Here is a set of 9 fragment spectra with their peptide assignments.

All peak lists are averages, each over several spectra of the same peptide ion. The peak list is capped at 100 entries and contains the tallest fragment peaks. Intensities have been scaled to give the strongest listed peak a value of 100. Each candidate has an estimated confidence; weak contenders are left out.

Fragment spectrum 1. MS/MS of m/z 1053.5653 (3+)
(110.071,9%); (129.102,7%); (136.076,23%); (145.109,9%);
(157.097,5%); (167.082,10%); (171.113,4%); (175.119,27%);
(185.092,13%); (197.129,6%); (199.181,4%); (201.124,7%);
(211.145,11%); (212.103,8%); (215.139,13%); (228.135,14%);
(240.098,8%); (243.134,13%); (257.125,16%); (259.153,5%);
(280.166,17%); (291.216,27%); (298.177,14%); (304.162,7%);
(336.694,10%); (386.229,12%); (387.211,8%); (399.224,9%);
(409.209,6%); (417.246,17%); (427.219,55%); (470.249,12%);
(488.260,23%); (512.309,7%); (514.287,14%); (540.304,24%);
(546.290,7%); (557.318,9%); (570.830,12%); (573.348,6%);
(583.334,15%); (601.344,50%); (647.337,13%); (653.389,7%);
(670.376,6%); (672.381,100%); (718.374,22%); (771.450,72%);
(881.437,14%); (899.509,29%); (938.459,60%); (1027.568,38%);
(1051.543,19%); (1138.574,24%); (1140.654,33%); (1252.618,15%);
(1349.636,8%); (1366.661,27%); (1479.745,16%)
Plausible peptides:
* [iTRAQ4plex]-NQTIAVQQLPSLEIINNSIGYATELER 99%
Molecular formula: C135[13C]3H228N37[15N]O46; Stretches of unproven order: P10-I14
Annotation: 136.08 immonium Y; 145.11 cleaved tag; 157.10 internal PS-CO; 167.08 internal PS-H2O; 171.11 internal AV; 175.12 y(1); 185.09 internal PS; 197.13 internal TI-H2O; 201.12 internal SL; 211.15 internal LP; 215.14 internal TI; 228.14 internal VQ; 243.13 internal LE; 257.13 internal QQ; 259.15 b(1); 280.17 internal LPS-H2O; 298.18 internal LPS; 304.16 y(2); 387.21 b(2); 417.25 y(3); 427.22 internal PSLE; 470.25 b(3)-H2O; 488.26 b(3); 540.30 internal PSLEI; 546.29 y(4); 573.35 a(4); 583.33 b(4)-H2O; 601.34 b(4); 647.34 y(5); 653.39 internal PSLEII; 672.38 b(5); 718.37 y(6); 771.45 b(6); 881.44 y(7); 899.51 b(7); 938.46 y(8); 1027.57 b(8); 1051.54 y(9); 1138.57 y(10); 1140.65 b(9); 1252.62 y(11); 1349.64 y(12)-NH3; 1366.66 y(12); 1479.75 y(13)

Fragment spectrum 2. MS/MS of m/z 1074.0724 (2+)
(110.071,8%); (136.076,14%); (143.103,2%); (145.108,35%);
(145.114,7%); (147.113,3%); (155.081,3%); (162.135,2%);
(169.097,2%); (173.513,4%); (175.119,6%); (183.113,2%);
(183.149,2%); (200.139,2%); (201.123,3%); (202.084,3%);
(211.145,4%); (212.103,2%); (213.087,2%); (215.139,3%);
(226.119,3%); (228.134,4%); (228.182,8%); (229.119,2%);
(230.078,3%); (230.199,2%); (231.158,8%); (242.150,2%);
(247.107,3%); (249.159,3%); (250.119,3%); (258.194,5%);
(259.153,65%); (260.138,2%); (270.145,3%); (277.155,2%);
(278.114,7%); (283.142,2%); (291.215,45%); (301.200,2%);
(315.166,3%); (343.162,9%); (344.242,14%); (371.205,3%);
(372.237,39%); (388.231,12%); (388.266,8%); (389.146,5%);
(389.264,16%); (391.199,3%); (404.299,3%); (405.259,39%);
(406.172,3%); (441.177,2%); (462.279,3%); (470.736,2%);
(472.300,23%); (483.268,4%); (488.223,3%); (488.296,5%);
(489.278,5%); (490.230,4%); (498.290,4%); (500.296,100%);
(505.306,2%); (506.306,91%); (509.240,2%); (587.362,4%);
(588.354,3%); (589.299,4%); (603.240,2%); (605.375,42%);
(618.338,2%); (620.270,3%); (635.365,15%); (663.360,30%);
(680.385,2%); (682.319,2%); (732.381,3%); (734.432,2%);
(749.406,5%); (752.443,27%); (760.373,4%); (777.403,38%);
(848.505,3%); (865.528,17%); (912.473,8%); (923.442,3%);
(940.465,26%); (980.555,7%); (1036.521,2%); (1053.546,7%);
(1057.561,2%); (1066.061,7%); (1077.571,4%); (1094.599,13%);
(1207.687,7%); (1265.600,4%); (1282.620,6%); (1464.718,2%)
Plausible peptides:
* [iTRAQ4plex]-NIQYNYINDLFVTNK[iTRAQ4plex] 99%
Molecular formula: C93[13C]6H151N23[15N]2O28; Stretches of unproven order: none
Annotation: 136.08 immonium Y; 145.11 cleaved tag; 183.11 internal VT-H2O; 200.14 internal IN-CO; 201.12 internal VT; 202.08 internal ND-CO; 228.13 internal IN; 229.12 internal DL; 230.08 internal ND; 231.16 a(1); 242.15 internal IQ; 249.16 internal YI-CO; 250.12 internal YN-CO; 259.15 b(1); 277.16 internal YI; 278.11 internal YN; 291.22 y(1); 315.17 internal VTN; 343.16 internal IND; 344.24 a(2); 372.24 b(2); 388.23 y(2)-NH3; 391.20 internal NYI; 405.26 y(2); 406.17 internal QYN; 441.18 internal YNY; 472.30 a(3); 483.27 b(3)-NH3; 488.30 y(3)-H2O; 489.28 y(3)-NH3; 490.23 internal NDLF; 500.30 b(3); 506.31 y(3); 587.36 y(4)-H2O; 588.35 y(4)-NH3; 605.38 y(4); 635.37 a(4); 663.36 b(4); 734.43 y(5)-H2O; 749.41 a(5); 752.44 y(5); 760.37 b(5)-NH3; 777.40 b(5); 848.51 y(6)-NH3; 865.53 y(6); 912.47 a(6); 923.44 b(6)-NH3; 940.47 b(6); 980.56 y(7); 1036.52 b(7)-NH3; 1053.55 b(7); 1077.57 y(8)-NH3; 1094.60 y(8); 1207.69 y(9); 1265.60 b(9)-NH3; 1282.62 b(9)

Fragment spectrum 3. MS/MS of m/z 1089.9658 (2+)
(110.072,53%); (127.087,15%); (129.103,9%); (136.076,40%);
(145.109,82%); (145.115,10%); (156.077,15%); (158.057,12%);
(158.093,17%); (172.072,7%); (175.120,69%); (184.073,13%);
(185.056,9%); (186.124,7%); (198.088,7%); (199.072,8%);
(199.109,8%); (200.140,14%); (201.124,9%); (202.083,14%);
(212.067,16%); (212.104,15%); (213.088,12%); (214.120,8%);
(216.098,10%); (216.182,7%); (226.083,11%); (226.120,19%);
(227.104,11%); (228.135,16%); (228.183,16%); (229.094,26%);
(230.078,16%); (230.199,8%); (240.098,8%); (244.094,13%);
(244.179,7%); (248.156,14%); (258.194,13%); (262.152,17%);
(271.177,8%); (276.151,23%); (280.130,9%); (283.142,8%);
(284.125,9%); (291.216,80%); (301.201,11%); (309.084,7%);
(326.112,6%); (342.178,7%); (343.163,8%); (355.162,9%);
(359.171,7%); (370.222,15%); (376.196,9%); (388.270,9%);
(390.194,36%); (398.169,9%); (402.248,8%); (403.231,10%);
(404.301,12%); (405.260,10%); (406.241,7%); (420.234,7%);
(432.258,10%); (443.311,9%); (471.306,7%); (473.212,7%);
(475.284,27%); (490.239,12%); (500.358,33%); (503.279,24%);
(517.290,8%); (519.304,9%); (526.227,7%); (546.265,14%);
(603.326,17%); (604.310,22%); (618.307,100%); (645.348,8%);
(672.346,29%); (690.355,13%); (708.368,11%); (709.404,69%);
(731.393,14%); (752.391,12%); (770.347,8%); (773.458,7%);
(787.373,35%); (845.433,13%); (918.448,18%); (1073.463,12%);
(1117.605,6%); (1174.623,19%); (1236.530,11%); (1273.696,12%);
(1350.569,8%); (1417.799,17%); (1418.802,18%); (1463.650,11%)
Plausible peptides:
* [iTRAQ4plex]-MNLDLNYGNDDS[Phospho]LNNSR 99%
Molecular formula: C82[13C]3H136N26[15N]O36PS; Stretches of unproven order: Y7-S12
Annotation: 136.08 immonium Y; 145.11 cleaved tag; 158.09 y(1)-NH3; 175.12 y(1); 248.16 a(1); 262.15 y(2); 276.15 b(1); 342.18 internal LNN; 343.16 internal NLD; 359.17 y(3)-NH3; 376.20 y(3); 390.19 b(2); 473.21 y(4)-NH3; 475.28 a(3); 490.24 y(4); 503.28 b(3); 603.33 y(5); 618.31 b(4); 672.35 y(6)-H3PO4; 731.39 b(5); 787.37 y(7)-H3PO4; 845.43 b(6); 1073.46 y(10)-H3PO4; 1236.53 y(11)-H3PO4; 1350.57 y(12)-H3PO4; 1463.65 y(13)-H3PO4

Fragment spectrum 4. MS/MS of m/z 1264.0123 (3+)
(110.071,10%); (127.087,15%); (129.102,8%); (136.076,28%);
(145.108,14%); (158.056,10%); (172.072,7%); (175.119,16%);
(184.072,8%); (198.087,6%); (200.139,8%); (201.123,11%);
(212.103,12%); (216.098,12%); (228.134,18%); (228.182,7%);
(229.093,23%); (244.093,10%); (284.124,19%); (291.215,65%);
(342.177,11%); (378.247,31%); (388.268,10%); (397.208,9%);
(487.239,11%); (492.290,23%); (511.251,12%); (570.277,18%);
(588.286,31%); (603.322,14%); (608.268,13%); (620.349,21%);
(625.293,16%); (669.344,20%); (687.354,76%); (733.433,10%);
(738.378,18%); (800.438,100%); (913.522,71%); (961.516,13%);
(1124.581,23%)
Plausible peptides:
* [iTRAQ4plex]-NNNTVIIPADLNNISSLISQSLSIYNNIQNSK[iTRAQ4plex] 90%
Molecular formula: C158[13C]6H273N45[15N]2O55; Stretches of unproven order: N1-N3, P8-I24
Annotation: 136.08 immonium Y; 145.11 cleaved tag; 198.09 internal NT-H2O; 200.14 internal LN-CO; 201.12 internal TV; 216.10 internal NT; 228.13 internal LN; 229.09 internal NN; 284.12 internal PAD; 291.22 y(1); 342.18 internal LNN; 378.25 y(2); 397.21 internal IPAD; 487.24 b(3); 492.29 y(3); 511.25 internal PADLN; 570.28 b(4)-H2O; 588.29 b(4); 603.32 y(4)-NH3; 620.35 y(4); 625.29 internal PADLNN; 669.34 b(5)-H2O; 687.35 b(5); 733.43 y(5); 800.44 b(6); 913.52 b(7); 961.52 y(7); 1124.58 y(8)

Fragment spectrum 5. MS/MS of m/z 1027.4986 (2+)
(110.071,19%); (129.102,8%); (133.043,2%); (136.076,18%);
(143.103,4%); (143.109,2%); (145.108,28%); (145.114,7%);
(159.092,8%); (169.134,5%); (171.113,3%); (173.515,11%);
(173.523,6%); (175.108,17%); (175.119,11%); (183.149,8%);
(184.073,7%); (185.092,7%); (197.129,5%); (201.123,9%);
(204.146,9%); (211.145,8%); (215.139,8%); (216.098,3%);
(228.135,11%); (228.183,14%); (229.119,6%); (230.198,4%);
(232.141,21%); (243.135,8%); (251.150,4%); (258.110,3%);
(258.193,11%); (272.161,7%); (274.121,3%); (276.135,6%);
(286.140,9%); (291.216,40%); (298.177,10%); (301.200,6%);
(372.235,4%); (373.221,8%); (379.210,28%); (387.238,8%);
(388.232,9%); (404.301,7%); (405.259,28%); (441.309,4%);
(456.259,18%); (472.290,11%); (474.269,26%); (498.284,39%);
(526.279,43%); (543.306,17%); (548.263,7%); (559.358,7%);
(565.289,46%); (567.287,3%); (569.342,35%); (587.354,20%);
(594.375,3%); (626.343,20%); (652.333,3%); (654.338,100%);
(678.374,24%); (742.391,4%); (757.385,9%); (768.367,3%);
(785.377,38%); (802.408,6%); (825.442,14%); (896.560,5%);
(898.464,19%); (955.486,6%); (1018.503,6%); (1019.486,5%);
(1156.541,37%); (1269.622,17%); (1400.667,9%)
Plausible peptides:
* [iTRAQ4plex]-SFFQMLGC[Carbamidomethyl]NFLC[Carbamidomethyl]NK[iTRAQ4plex] 99%
Molecular formula: C86[13C]6H140N22[15N]2O23S3; Stretches of unproven order: C8-N9
Annotation: 133.04 immonium C(cam); 145.11 cleaved tag; 171.11 internal LG; 204.15 a(1); 232.14 b(1); 274.12 internal LC[Carbamidomethyl]; 276.14 internal FQ; 291.22 y(1); 379.21 b(2); 388.23 y(2)-NH3; 405.26 y(2); 498.28 a(3); 526.28 b(3); 548.26 y(3)-NH3; 565.29 y(3); 626.34 a(4); 654.34 b(4); 678.37 y(4); 757.39 a(5); 785.38 b(5); 825.44 y(5); 898.46 b(6); 955.49 b(7); 1018.50 parent-H2O(2+); 1156.54 y(8); 1269.62 y(9); 1400.67 y(10)

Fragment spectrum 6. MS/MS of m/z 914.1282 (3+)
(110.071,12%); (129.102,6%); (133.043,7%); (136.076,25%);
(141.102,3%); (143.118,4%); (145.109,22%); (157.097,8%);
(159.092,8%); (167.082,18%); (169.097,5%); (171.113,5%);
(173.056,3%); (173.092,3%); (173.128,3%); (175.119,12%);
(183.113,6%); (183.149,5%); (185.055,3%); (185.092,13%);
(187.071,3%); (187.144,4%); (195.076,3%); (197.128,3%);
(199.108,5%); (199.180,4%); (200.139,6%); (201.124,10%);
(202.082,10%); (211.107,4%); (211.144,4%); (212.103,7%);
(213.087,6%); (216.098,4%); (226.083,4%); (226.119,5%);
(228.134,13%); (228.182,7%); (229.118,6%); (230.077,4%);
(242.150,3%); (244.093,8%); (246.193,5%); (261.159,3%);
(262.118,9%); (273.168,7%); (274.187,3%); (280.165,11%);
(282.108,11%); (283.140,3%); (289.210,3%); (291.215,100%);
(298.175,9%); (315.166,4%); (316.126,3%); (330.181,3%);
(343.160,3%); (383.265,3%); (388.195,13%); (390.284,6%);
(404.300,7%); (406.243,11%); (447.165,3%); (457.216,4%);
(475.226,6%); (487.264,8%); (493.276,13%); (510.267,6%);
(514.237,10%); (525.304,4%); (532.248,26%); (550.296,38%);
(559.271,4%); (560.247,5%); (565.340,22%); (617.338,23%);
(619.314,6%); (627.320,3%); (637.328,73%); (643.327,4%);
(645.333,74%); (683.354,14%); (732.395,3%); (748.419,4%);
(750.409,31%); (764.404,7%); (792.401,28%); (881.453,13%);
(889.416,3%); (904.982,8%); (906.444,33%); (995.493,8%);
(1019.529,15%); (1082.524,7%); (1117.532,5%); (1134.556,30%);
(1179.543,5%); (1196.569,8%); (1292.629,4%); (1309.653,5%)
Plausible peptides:
* [iTRAQ4plex]-QDSGLFNLDPSILNSNMLSGSDK[iTRAQ4plex] 99%
Molecular formula: C111[13C]6H190N30[15N]2O41S; Stretches of unproven order: P10-I12
Annotation: 143.12 internal GL-CO; 145.11 cleaved tag; 157.10 internal PS-CO; 167.08 internal PS-H2O; 171.11 internal GL; 173.13 internal SI-CO; 183.11 internal SI-H2O; 185.09 internal PS; 200.14 internal NL-CO; 201.12 internal SI; 202.08 internal NS; 213.09 internal DP; 228.13 internal NL; 229.12 internal LD; 261.16 internal LF; 262.12 internal FN; 273.17 b(1); 274.19 y(1)-NH3; 280.17 internal PSI-H2O; 291.22 y(1); 298.18 internal PSI; 315.17 internal LNS; 316.13 internal NSN; 343.16 internal NLD; 388.20 b(2); 406.24 y(2); 447.17 internal NSNM; 457.22 b(3)-H2O; 475.23 b(3); 493.28 y(3); 514.24 b(4)-H2O; 525.30 internal PSILN; 532.25 b(4); 550.30 y(4); 617.34 a(5); 619.31 y(5)-H2O; 627.32 b(5)-H2O; 637.33 y(5); 645.33 b(5); 732.40 y(6)-H2O; 750.41 y(6); 764.40 a(6); 792.40 b(6); 881.45 y(7); 889.42 b(7)-NH3; 906.44 b(7); 995.49 y(8); 1019.53 b(8); 1082.52 y(9); 1117.53 b(9)-NH3; 1134.56 b(9); 1179.54 y(10)-NH3; 1196.57 y(10); 1292.63 y(11)-NH3; 1309.65 y(11)

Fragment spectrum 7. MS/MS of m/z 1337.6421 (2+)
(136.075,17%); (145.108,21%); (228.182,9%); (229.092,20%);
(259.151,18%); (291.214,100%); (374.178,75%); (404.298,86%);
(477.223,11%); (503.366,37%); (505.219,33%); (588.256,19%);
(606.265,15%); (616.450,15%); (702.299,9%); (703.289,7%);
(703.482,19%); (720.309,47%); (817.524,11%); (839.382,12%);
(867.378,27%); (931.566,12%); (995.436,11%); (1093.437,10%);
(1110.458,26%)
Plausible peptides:
* [iTRAQ4plex]-NDMTNFQDYQNNNNNSLVLK[iTRAQ4plex] 99%
Molecular formula: C107[13C]6H176N32[15N]2O39S; Species: Plasmodium falciparum; Stretches of unproven order: Y9-N13
Annotation: 136.08 immonium Y; 145.11 cleaved tag; 229.09 internal NN; 259.15 b(1); 291.21 y(1); 374.18 b(2); 404.30 y(2); 477.22 a(3); 503.37 y(3); 505.22 b(3); 588.26 b(4)-H2O; 606.27 b(4); 616.45 y(4); 702.30 b(5)-H2O; 703.29 b(5)-NH3; 703.48 y(5); 720.31 b(5); 817.52 y(6); 839.38 a(6); 867.38 b(6); 931.57 y(7); 995.44 b(7); 1093.44 b(8)-NH3; 1110.46 b(8)

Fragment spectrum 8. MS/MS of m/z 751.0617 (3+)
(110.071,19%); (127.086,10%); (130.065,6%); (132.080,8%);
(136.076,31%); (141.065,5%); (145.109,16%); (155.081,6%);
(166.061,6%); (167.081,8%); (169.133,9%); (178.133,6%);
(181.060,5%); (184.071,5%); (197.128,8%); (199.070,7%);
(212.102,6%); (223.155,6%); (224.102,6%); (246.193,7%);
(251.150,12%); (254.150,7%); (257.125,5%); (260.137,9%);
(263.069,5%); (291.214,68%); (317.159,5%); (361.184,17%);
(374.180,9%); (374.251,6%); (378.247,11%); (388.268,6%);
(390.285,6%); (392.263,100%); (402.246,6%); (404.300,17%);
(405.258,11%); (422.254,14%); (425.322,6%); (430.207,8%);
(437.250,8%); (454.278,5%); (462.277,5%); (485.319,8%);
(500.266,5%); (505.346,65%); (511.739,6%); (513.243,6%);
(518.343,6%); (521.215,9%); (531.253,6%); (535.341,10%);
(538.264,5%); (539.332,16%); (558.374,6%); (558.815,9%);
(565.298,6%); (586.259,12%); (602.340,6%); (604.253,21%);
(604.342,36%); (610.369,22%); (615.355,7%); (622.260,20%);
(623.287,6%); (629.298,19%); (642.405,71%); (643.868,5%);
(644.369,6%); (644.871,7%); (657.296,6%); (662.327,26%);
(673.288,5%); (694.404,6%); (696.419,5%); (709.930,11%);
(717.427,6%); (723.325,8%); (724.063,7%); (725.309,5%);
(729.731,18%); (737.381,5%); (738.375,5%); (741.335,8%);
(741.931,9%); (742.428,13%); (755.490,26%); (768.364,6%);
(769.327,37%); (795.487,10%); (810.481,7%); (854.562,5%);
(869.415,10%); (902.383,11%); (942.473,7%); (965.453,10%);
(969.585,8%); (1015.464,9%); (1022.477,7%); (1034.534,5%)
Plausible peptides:
* [iTRAQ4plex]-TDC[Carbamidomethyl]TFPVGLM[Oxidation]DVIHITK[iTRAQ4plex] 99%
Molecular formula: C94[13C]6H163N23[15N]2O29S2; Stretches of unproven order: T1-D2, P6-V7
Annotation: 110.07 immonium H; 145.11 cleaved tag; 169.13 internal PV-CO; 197.13 internal PV; 223.16 internal IH-CO; 251.15 internal IH; 254.15 internal PVG; 263.07 internal M[Oxidation]D; 291.21 y(1); 361.18 b(2); 374.25 y(2)-H2O; 378.25 y(5)(2+); 392.26 y(2); 505.35 y(3); 521.22 b(3); 558.82 y(8)(2+); 604.25 b(4)-H2O; 615.36 y(9)(2+); 622.26 b(4); 629.30 internal PVGLM[Oxidation]D; 642.41 y(4); 643.87 y(10)(2+); 644.37 y(10)(2+) M+1; 644.87 y(10)(2+) M+2; 709.93 y(12)-CH4SO(2+); 729.73 parent-CH4SO(3+); 741.34 a(5); 741.93 y(12)(2+); 742.43 y(12)(2+) M+1; 755.49 y(5); 769.33 b(5); 854.56 y(6); 965.45 b(7); 969.59 y(7); 1022.48 b(8)

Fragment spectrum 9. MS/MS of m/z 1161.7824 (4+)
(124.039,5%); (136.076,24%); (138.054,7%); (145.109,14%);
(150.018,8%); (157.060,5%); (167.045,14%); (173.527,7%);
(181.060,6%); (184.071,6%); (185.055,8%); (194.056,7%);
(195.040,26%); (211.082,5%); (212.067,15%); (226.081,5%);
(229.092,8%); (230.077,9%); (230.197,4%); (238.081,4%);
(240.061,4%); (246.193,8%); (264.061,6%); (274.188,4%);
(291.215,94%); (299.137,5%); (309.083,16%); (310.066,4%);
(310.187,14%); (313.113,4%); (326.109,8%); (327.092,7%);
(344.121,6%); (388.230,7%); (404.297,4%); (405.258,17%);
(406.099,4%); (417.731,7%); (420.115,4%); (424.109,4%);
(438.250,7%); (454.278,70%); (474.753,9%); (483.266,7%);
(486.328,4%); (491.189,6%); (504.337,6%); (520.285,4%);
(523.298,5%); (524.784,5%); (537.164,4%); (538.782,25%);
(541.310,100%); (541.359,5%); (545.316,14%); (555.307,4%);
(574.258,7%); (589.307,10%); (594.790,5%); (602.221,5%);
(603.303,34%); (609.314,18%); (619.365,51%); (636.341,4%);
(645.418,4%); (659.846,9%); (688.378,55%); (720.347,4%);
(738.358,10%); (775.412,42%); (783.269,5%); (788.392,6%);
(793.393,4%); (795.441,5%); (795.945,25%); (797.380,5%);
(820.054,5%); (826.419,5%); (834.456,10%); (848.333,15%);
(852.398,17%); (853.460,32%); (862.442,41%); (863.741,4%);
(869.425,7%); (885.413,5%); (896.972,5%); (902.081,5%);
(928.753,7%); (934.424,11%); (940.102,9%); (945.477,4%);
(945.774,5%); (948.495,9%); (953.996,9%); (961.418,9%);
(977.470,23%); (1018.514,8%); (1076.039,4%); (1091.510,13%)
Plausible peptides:
* [iTRAQ4plex]-SK[iTRAQ4plex]DTNNQELK[iTRAQ4plex]DSNENNNNNNDVENDNFNDSSFSYK[iTRAQ4plex] 99%
Molecular formula: C179[13C]12H291N55[15N]4O76; Stretches of unproven order: S1-K2, T4-N5, N20-D21, V22-F27
Annotation: 136.08 immonium Y; 145.11 cleaved tag; 229.09 internal NN; 230.08 internal ND; 274.19 y(1)-NH3; 291.22 y(1); 310.19 b(3)(2+); 344.12 internal NND; 388.23 internal K[iTRAQ4plex]D; 417.73 b(5)(2+); 454.28 y(2); 474.75 b(6)(2+); 486.33 b(2)-H2O; 491.19 internal NDNF; 504.34 b(2); 523.30 y(3)-H2O; 538.78 b(7)(2+); 541.31 y(3); 589.31 internal K[iTRAQ4plex]DSN; 594.79 b(8)-NH3(2+); 603.30 b(8)(2+); 619.37 b(3); 659.85 b(9)(2+); 688.38 y(4); 775.41 y(5); 793.39 b(17)(3+); 795.95 b(10)(2+); 834.46 b(5); 853.46 b(11)(2+); 862.44 y(6); 869.43 b(19)(3+); 896.97 b(12)(2+); 945.48 b(13)-NH3(2+); 945.77 b(21)(3+); 948.50 b(6); 954.00 b(13)(2+); 977.47 y(7); 1018.51 b(14)(2+); 1091.51 y(8)

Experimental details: Sample species: Plasmodium falciparum. Fragment ions were generated by HCD.